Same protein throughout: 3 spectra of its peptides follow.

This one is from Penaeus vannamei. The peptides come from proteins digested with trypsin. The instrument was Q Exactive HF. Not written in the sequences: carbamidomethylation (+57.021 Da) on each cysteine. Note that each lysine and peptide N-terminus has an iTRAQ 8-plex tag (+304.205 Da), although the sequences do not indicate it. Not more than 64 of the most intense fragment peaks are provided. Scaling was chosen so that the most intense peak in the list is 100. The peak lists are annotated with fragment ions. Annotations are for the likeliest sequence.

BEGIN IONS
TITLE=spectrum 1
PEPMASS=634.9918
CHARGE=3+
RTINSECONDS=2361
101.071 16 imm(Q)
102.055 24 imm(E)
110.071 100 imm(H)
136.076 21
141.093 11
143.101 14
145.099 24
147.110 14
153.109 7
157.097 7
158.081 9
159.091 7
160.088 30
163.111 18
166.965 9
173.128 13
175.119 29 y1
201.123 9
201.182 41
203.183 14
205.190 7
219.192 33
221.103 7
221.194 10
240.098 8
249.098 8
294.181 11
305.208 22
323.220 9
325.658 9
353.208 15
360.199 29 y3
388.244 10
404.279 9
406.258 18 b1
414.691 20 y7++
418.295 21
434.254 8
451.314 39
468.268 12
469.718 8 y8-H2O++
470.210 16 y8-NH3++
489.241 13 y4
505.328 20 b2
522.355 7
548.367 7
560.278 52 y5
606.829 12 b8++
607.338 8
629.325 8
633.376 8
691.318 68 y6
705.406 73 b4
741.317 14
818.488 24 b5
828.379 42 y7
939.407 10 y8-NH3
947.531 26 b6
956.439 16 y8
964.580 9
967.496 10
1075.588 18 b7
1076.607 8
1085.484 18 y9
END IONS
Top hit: TVEAIEQHMAEGQR (0.99)

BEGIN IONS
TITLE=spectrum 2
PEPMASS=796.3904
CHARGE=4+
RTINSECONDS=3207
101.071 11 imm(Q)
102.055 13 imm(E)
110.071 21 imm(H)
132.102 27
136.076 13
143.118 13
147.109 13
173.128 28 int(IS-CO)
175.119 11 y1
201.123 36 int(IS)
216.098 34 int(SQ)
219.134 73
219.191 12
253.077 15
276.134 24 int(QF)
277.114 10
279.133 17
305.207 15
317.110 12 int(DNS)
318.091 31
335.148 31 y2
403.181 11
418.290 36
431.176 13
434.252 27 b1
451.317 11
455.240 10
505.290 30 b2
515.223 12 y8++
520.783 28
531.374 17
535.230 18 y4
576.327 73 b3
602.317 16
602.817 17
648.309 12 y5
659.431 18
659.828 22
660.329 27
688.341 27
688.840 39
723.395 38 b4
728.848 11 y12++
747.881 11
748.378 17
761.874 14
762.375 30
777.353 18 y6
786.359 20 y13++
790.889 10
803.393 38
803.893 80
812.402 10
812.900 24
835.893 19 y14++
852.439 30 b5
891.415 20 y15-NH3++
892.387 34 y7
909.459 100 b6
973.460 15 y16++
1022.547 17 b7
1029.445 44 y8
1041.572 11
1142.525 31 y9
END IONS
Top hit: EAAFEGISQFQVDNSILHDEIAECR (0.99)

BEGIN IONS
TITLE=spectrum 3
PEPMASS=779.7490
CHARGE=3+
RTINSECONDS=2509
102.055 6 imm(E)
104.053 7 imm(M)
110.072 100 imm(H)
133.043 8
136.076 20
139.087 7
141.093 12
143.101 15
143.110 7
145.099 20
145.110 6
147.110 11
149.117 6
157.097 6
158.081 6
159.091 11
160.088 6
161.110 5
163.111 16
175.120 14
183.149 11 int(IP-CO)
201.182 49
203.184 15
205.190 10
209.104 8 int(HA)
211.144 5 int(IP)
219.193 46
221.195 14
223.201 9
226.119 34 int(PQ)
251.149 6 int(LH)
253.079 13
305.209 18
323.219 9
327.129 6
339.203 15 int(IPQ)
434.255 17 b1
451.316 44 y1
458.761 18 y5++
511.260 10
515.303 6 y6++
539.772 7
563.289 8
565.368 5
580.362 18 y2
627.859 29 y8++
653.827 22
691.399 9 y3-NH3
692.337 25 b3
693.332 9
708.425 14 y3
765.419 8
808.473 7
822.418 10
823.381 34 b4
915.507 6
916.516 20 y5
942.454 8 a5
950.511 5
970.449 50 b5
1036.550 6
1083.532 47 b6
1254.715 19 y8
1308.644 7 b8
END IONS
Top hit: EEEMFIPQLHAQEK (0.99)

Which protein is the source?
Peptidase M24 domain-containing protein (C7M84_016421, A0A423SMZ4).

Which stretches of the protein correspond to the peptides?
EAAFEGISQFQVDNSILHDEIAECR (25-49), TVEAIEQHMAEGQR (339-352), EEEMFIPQLHAQEK (353-366).

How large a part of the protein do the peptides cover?
The protein has 369 residues and they cover 53 of them (14%).